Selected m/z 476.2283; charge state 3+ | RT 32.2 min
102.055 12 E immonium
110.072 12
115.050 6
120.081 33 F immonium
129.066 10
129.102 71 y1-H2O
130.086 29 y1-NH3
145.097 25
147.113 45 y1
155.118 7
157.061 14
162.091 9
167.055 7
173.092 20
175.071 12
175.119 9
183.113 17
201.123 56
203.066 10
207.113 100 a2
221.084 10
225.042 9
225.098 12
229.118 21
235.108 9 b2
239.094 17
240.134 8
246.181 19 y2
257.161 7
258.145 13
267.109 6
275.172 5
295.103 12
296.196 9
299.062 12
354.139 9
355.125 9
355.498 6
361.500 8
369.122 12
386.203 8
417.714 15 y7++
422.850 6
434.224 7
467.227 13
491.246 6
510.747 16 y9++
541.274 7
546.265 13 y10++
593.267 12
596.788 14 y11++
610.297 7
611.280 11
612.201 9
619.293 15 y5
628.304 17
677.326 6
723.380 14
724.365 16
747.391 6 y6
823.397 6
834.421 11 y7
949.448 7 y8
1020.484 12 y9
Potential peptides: {"SFTAADSKDEEVK": "99%"}
Molecular formula: C60H95N15O25 | Share of listed intensity explained: 44% | Cleavages seen: 9 of 12 | Protein: Solute carrier family 66 member 2 (SLC66A2, Q8N2U9) | Position in protein: 110-122 | Taxon: Homo sapiens | Precursor neutral mass: 1425.663 Da

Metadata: The specimen is from Homo sapiens. Sample details: material: ejaculated spermatozoa. Proteolytic enzyme: trypsin. The experiment used HCD for fragmentation.